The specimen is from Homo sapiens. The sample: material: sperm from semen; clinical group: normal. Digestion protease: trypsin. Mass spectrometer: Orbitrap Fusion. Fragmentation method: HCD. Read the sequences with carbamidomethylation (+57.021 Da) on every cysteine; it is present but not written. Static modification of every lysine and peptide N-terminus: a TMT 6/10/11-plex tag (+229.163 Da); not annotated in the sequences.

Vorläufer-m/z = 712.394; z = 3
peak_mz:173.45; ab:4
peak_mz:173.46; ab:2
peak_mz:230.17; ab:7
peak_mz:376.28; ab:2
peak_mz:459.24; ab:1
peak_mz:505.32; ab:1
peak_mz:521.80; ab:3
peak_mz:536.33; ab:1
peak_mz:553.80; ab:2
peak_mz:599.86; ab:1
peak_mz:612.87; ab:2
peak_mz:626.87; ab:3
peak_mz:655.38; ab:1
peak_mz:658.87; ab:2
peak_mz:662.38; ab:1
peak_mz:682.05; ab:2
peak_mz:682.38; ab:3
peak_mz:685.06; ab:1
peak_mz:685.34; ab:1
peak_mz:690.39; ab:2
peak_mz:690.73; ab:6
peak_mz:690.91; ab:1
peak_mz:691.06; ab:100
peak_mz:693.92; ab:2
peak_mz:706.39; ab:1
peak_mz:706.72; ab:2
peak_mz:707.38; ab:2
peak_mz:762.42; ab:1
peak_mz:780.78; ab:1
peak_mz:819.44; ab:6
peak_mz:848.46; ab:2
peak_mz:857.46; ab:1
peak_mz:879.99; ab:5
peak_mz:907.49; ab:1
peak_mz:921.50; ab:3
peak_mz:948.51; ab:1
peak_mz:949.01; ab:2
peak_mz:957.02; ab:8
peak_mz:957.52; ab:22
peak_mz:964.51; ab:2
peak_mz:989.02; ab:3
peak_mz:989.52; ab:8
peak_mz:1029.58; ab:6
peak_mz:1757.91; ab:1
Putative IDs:
1. M[Oxidation]GGEEKPIGAGEEK	90%
PTMs: oxidation on M1
Molecular formula: C83[13C]12H158N19[15N]3O30S
Calculated mass: 2134.1549 Da
Taxon: Homo sapiens
Observed mass: 2134.160 Da
Annotated peaks: 376.28 y1 | 505.32 y2 | 762.42 y5 | 819.44 y6 | 1029.58 y8 | 693.92 y9(2+) | 879.99 y13(2+) | 553.80 b6(2+) | 658.87 b8(2+) | 685.34 b5-64 | 691.06 precursor-64(3+) | 706.39 precursor-18(3+) | 706.72 precursor-17(3+) | 230.17 whole tag